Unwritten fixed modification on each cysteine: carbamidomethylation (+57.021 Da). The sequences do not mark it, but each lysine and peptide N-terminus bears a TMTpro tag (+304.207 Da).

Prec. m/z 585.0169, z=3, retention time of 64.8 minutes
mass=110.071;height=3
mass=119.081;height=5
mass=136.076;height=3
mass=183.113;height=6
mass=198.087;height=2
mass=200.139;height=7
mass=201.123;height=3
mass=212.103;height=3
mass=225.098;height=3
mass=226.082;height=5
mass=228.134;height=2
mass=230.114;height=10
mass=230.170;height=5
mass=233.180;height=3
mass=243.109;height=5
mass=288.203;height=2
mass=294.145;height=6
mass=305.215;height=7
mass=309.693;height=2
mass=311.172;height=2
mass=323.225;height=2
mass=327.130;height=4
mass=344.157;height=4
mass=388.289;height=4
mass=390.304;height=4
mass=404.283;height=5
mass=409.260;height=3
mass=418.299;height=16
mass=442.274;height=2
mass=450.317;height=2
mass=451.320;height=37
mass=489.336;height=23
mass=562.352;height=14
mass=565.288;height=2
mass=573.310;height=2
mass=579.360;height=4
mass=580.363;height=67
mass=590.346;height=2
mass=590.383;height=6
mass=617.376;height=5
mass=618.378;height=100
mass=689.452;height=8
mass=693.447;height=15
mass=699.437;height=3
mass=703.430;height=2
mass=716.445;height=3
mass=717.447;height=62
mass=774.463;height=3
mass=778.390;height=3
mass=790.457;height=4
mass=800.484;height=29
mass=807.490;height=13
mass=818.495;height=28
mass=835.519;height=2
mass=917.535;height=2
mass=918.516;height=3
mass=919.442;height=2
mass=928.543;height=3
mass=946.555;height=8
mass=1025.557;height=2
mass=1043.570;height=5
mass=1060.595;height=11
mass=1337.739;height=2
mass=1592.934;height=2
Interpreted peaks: internal-VT-18 183.113; internal-NI-28 200.139; internal-VT 201.123; internal-TQ-18 212.103; internal-NI 228.134; internal-TQ 230.114; internal-QN 243.109; intact tag 305.215; internal-TQN 344.157; a1 390.304; b1 418.299; y1 451.320; b2 489.336; y2-18 562.352; y2 580.363; a3 590.383; b3 618.378; a4 689.452; y3 693.447; b4-18 699.437; b4 717.447; y4-17 790.457; b5-18 800.484; y4 807.490; b5 818.495; y5-18 917.535; y5-17 918.516; b6-18 928.543; b6 946.555; b7-17 1043.570; b7 1060.595
Best candidate: LAEVTQNIEK, 99%
Elemental formula: C65[13C]14H135N15[15N]4O24
Calculated mass: 1752.0278 Da
Error: +0.6 ppm
Explained intensity: 84%
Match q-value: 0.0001
From protein: Formin-binding protein 1 (Fnbp1, Q8R511)
Protein positions: 457-466
Protein's organism: Rattus norvegicus
Observed mass: 1752.029 Da
Stretches of unproven order: none

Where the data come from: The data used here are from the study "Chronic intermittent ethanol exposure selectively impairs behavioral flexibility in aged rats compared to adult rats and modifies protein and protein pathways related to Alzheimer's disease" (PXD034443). Organism of origin: Rattus norvegicus. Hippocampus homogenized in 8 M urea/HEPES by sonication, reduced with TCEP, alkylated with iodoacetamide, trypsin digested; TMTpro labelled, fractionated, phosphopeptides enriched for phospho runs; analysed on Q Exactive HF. Conditions of this sample: material: hippocampus; time: aged (70 weeks old at start); tmt mix: ethanol gavage and water gavage rats; fraction: 3. The digestion used trypsin. MS instrument: Q Exactive HF.